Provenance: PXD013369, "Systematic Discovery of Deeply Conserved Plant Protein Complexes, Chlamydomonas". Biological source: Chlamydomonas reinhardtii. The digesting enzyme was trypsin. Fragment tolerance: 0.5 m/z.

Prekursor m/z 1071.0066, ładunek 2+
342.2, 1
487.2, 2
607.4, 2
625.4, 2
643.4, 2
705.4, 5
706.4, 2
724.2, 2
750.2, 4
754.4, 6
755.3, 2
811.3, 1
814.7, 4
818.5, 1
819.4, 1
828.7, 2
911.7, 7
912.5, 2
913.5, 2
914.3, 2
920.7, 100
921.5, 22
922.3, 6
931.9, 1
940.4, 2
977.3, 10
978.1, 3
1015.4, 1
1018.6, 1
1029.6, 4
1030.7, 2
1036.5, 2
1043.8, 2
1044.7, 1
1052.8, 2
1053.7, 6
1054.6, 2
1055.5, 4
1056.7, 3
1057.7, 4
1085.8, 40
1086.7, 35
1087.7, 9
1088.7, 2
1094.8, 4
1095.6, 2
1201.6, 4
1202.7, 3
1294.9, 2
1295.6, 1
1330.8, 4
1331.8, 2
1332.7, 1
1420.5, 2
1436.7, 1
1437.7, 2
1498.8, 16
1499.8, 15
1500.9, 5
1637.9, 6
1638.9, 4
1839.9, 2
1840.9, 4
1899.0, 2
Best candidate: STIPDEPAEDGPGGLGFEQPK [99%]
PTMs: none | Chemical formula: C93H141N23O35 | Precursor error: +1.2 ppm | Share of listed intensity explained: 49% | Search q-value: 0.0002 | Organism: Chlamydomonas reinhardtii | Precursor neutral mass: 2139.999 Da | Order taken from the database: S1-T2, P4-D5, P7-A8, P12-G14, G16-K21
Annotation:
625.4 → b6-H2O
643.4 → b6
705.4 → y6
706.4 → y6 iso1
750.2 → y15²⁺
814.7 → y16²⁺
818.5 → y7
911.7 → y18-H2O²⁺
920.7 → y18²⁺
977.3 → y19²⁺
1029.6 → y10
1030.7 → y10 iso1
1055.5 → b10
1056.7 → b10 iso1
1201.6 → y12
1202.7 → y12 iso1
1330.8 → y13
1331.8 → y13 iso1
1436.7 → b15
1498.8 → y15
1499.8 → y15 iso1
1839.9 → y18